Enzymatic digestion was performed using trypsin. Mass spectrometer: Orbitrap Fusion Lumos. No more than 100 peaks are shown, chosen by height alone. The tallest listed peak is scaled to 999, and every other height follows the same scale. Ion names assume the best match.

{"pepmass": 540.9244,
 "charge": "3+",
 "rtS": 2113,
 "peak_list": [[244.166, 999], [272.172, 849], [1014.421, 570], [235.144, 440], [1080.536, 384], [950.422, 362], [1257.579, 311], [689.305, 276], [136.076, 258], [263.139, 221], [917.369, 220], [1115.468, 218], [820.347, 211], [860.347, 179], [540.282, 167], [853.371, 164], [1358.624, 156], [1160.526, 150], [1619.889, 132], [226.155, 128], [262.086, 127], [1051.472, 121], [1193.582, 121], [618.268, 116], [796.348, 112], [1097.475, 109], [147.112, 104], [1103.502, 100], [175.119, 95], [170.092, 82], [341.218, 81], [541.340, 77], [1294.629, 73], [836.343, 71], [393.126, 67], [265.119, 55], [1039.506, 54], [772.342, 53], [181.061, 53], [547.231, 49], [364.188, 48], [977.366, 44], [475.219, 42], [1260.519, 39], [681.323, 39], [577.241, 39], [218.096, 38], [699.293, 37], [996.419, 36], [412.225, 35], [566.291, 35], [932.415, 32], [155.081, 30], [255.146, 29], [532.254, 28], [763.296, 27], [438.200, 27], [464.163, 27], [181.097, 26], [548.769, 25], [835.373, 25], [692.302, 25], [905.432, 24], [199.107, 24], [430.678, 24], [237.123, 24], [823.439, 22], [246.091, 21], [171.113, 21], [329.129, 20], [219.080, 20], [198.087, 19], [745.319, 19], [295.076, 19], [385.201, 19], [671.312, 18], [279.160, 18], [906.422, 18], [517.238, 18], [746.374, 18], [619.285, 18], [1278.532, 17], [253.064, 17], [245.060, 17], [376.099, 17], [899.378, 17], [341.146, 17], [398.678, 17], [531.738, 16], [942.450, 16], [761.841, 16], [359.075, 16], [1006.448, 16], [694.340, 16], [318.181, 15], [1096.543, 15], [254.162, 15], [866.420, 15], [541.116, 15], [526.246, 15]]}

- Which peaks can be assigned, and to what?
  147.11	y1 +K
244.17	y2 +P
475.22	y8++
1006.45	y9 +G
1103.50	y10 +P
1160.53	y11 +G
1257.58	y12 +P
1358.62	y13 +T
263.14	b2 +VY
364.19	b3 +T
689.31	b13++
226.16	y2-H2O
412.23	y4-H2O
942.45	y9-CH4SO
1039.51	y10-CH4SO
1193.58	y12-CH4SO
1294.63	y13-CH4SO
235.14	a2
341.15	int. GPGE
438.20	int. PGPGE
566.29	int. PGPGEK
136.08	immonium Y

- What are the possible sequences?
  VYTPGPGEKDM[Oxidation]ADPK [high, 99%]
Apparently also in the isolation window: NM[Oxidation]MAAC[Carbamidomethyl]DPR, charge 2, m/z 541.21; its peaks: y1 175.12, b2 262.09, y2 272.17, b3 393.13, b4 464.16, y4 547.23, y5 618.27, y7 820.35